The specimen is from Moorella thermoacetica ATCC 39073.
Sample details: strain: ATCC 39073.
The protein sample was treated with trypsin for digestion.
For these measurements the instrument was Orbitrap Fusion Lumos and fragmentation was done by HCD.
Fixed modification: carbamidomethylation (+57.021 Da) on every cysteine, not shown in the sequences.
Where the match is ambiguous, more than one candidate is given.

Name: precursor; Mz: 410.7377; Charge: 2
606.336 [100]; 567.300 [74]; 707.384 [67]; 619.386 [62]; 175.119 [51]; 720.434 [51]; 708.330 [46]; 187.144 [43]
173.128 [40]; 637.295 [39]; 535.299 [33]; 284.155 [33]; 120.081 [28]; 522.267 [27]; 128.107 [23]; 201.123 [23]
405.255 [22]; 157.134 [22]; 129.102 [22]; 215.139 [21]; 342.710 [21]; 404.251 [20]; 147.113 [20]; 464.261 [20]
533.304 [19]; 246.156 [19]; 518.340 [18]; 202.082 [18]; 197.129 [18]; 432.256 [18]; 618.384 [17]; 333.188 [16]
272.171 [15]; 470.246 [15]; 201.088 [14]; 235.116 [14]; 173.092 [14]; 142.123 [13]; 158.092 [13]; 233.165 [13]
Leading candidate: ITAAFAAR (firm, 99%)
Formula: C37H61N11O10 | Theoretical neutral mass: 819.4603 Da | Explained intensity: 36% | Bond coverage: 6 of 7 | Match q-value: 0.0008 | Order not shown by the fragments: F5-A6
Assigned peaks:
120.081	immonium F
158.092	y1-NH3
175.119	y1
187.144	a2
197.129	b2-H2O
215.139	b2
246.156	y2
464.261	y4
535.299	y5
606.336	y6
707.384	y7